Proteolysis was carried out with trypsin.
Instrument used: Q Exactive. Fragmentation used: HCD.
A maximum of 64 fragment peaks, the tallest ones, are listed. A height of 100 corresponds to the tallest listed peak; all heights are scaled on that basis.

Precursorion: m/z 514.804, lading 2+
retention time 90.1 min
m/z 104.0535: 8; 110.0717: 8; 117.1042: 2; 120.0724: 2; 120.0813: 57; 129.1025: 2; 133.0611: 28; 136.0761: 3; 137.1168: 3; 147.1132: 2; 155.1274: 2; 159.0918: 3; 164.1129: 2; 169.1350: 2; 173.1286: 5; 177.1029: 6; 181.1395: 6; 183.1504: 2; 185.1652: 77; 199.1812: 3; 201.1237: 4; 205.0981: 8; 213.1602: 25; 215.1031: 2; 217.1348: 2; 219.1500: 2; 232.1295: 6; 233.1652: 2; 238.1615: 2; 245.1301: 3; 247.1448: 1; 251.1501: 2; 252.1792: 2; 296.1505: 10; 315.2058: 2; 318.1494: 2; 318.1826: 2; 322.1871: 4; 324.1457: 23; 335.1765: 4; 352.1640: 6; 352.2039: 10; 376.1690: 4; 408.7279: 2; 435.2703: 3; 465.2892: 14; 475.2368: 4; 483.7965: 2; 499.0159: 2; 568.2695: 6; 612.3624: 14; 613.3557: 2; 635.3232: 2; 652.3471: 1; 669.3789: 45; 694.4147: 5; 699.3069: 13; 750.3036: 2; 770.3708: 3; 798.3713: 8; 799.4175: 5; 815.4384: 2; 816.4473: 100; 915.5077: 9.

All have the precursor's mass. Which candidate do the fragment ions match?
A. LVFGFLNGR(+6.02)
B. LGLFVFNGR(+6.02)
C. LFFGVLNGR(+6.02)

Selected: A, LVFGFLNGR(+6.02).

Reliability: 99%
Fragment matches:
- y1, 181.1395
- y2, 238.1615
- y3, 352.2039
- y4, 465.2892
- y5, 612.3624
- y6, 669.3789
- y7, 816.4473
- y7(2+), 408.7279
- y8, 915.5077
- b2, 213.1602
- y1-NH3, 164.1129
- y3-NH3, 335.1765
- y6-NH3, 652.3471
- y7-NH3, 799.4175
- a2, 185.1652
- internal-FG-CO, 177.1029
- internal-FG, 205.0981
- internal-VF-CO, 219.1500
- internal-VF, 247.1448
- internal-GFL, 318.1826
- internal-FGF, 352.1640
- F immonium, 120.0813